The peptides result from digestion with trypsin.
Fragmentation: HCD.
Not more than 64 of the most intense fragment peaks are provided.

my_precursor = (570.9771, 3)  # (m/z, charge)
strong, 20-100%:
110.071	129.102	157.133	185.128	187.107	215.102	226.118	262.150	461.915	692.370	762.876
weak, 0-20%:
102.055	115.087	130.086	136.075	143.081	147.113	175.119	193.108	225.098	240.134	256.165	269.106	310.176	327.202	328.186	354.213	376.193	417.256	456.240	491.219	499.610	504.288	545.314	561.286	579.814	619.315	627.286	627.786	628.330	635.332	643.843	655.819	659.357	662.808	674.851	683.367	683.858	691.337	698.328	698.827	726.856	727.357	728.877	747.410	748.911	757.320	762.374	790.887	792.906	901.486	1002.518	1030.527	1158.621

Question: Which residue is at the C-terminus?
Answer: Residue: lysine (K).

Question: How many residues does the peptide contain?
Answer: It has 15 residues.

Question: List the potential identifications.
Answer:
1) DVLPQKEEINQGGRK - 99%

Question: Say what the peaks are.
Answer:
* 147.113 = y1+
* 417.256 = y4+
* 545.314 = y5+
* 659.357 = y6+
* 901.486 = y8+
* 1030.527 = y9+
* 1158.621 = y10+
* 579.814 = y10++
* 643.843 = y11++
* 692.370 = y12++
* 461.915 = y12+++
* 748.911 = y13++
* 499.610 = y13+++
* 215.102 = b2+
* 328.186 = b3+
* 129.102 = y1-H2O+
* 130.086 = y1-NH3+
* 635.332 = y11-NH3++
* 683.367 = y12-H2O++
* 683.858 = y12-NH3++
* 310.176 = b3-H2O+
* 187.107 = a2+
* 226.118 = internal PQ
* 354.213 = internal PQK
* 102.055 = immonium E